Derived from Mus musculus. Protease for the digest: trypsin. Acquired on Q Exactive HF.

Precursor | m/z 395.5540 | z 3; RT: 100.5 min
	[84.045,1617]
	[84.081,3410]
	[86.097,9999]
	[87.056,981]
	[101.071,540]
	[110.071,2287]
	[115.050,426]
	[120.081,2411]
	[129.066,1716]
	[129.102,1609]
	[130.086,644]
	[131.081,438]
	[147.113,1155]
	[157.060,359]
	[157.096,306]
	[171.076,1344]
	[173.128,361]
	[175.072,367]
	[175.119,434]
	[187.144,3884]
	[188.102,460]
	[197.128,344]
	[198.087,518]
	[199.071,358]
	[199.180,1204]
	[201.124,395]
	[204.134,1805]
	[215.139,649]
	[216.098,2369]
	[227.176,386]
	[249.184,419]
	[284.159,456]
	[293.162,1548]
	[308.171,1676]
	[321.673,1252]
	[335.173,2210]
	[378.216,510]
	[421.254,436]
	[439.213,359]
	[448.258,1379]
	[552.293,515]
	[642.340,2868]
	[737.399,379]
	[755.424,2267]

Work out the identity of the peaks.
* 147.113 = y(1) +K
* 204.134 = y(2) +G
* 335.173 = y(3) +M
* 448.258 = y(4) +L
* 293.162 = y(5)++ +H
* 642.340 = y(6) +G
* 321.673 = y(6)++
* 755.424 = y(7) +L
* 378.216 = y(7)++
* 216.098 = b(2) +TN
* 737.399 = b(7)
* 129.102 = y(1)-H2O
* 130.086 = y(1)-NH3
* 198.087 = b(2)-H2O
* 199.071 = b(2)-NH3
* 188.102 = a(2)
* 187.144 = int TL-CO
* 197.128 = int TL-H2O
* 199.180 = int LL-CO
* 215.139 = int TL
* 227.176 = int LL
* 308.171 = int LGH
* 421.254 = int LLGH
* 439.213 = int GHLM
* 84.081 = imm. K-NH3
* 86.097 = imm. L/I
* 87.056 = imm. N
* 110.071 = imm. H

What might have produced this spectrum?
TNTLLGHLMGK
Reliability: 99%

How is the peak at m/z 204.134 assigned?
At m/z 204.134 the ion is y(2), which denotes the last 2 residues (GK), charge 1+.

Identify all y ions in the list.
y1, y2, y3, y4, y5, y6 and y7.

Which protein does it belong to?
Laminin subunit alpha-5 (Lama5, Q61001), residues 271 to 281.